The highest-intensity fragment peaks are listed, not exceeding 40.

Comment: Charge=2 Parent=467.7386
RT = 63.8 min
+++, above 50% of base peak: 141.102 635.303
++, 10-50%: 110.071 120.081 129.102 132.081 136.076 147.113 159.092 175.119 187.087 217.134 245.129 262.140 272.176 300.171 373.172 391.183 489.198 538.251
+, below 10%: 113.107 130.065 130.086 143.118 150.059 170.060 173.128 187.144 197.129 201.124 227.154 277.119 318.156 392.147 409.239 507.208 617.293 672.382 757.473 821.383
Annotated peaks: {"147.113": "y1 +K", "262.140": "y2 +D", "391.183": "y3 +E", "538.251": "y4 +F", "635.303": "y5 +P", "318.156": "y5(2+)", "821.383": "y6 +W", "300.171": "b2 +IW", "129.102": "y1-18", "130.086": "y1-17", "373.172": "y3-18", "617.293": "y5-18", "272.176": "a2", "217.134": "int. PF-28", "245.129": "int. PF", "277.119": "int. FE", "392.147": "int. FED", "489.198": "int. PFED", "120.081": "imm(F)", "159.092": "imm(W)"}
ID: IWPFEDK
Match confidence: 99%
Other candidates: none in contention
Modifications: none
Backbone bonds with an ion: 6 of 6
Observed mass: 933.463 Da

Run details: Digested with trypsin. Recorded with HCD fragmentation (instrument: Orbitrap Exploris 480).